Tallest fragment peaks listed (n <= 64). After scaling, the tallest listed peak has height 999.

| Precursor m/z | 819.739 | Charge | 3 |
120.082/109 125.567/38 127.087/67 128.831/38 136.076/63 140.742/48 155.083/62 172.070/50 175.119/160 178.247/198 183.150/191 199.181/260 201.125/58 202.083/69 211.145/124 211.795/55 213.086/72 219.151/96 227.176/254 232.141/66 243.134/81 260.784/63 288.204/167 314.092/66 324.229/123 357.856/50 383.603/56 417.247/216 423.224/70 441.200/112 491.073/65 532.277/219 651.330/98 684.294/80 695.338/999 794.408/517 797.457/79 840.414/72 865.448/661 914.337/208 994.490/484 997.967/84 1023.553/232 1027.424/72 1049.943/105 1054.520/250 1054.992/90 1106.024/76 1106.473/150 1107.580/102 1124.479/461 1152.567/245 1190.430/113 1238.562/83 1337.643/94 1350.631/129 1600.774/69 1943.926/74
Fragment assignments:
  136.076 Y immonium
  175.119 y1
  183.150 int IP-CO
  199.181 a2
  211.145 int IP
  213.086 int PD
  227.176 b2
  243.134 int LE
  288.204 y2
  324.229 b3
  417.247 y3
  423.224 int PLPD
  441.200 int PDLD
  532.277 y4
  695.338 y5
  794.408 y6
  865.448 y7
  994.490 y8
  1107.580 y9
Best match: IIPLPDLDNEDDLEAVYDEIR 0.99
PTMs: none; Formula: C108H169N25O40; Calculated monoisotopic mass: 2456.1959 Da; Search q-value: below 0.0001; Protein match: Troponin I 4 (tni-4, O44572); Protein's organism: Caenorhabditis elegans

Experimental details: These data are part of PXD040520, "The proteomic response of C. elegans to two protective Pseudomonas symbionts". Sample organism: Caenorhabditis elegans. The proteins had been digested by trypsin. Fragmentation by HCD; spectra measured on Orbitrap Fusion Lumos.